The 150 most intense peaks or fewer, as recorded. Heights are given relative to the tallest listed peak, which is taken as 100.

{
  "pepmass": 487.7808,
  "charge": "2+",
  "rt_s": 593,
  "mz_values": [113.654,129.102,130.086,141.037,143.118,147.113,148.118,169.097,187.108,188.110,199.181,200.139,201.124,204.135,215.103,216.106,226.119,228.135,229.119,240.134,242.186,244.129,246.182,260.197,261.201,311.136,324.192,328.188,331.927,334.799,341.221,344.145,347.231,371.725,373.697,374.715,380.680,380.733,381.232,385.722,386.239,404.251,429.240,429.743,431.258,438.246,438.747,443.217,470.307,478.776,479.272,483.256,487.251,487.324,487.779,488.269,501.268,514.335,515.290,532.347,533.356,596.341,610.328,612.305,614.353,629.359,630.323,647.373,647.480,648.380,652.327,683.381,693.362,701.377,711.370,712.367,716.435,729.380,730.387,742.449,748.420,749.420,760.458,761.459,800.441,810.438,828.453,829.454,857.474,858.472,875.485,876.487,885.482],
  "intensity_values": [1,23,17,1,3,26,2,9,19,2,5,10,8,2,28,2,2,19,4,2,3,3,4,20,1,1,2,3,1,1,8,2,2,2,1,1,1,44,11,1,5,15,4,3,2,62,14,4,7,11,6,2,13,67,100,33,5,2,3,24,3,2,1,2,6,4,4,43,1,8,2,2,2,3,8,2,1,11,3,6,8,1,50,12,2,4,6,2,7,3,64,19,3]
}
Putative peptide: VDLDKGTVK (confident, 99%)
Calculated mass: 973.5444 Da; Matched intensity: 72%; Protein: 3-isopropylmalate dehydratase small subunit (leuD, Q6M0Y2); Residues: 122-130; Organism: Methanococcus maripaludis; Neutral mass: 973.547 Da; Stretches of unproven order: none
Identified fragments:
ion	m/z
y(1) +K	147.113
y(2) +V	246.182
y(3) +T	347.231
y(4) +G	404.251
y(5) +K	532.347
y(6) +D	647.373
y(6)(2+)	324.192
y(7) +L	760.458
y(7)(2+)	380.733
y(8) +D	875.485
y(8)(2+)	438.246
b(2) +VD	215.103
b(3) +L	328.188
b(4) +D	443.217
b(7) +KGT	729.380
b(8) +V	828.453
y(1)-H2O	129.102
y(1)-NH3	130.086
y(4)-H2O	386.239
y(5)-H2O	514.335
y(6)-H2O	629.359
y(7)-H2O	742.449
y(7)-H2O(2+)	371.725
y(8)-H2O	857.474
y(8)-H2O(2+)	429.240
b(7)-H2O	711.370
b(8)-H2O	810.438
a(2)	187.108
parent-H2O(2+)	478.776
parent(2+)	487.779
internal TV	201.124
internal DL	229.119
internal DK	244.129
internal DLD	344.145
y(1) M+1	148.118
a(2) M+1	188.110
b(2) M+1	216.106
y(7)(2+) M+1	381.232
y(8)-H2O(2+) M+1	429.743
y(8)(2+) M+1	438.747
y(6) M+1	648.380
b(7)-H2O M+1	712.367
b(7) M+1	730.387
y(7) M+1	761.459
b(8) M+1	829.454
y(8)-H2O M+1	858.472
y(8) M+1	876.487

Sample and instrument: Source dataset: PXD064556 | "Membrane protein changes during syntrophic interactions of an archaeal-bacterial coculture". The study covers Nitratidesulfovibrio vulgaris str. Hildenborough and Methanococcus maripaludis S2. The sample: treatment: monoculture; material: whole cells; medium: CCMA medium, anaerobic, 37 °C; time: stationary phase. Enzyme: trypsin. Acquired on Orbitrap Exploris 480 with HCD.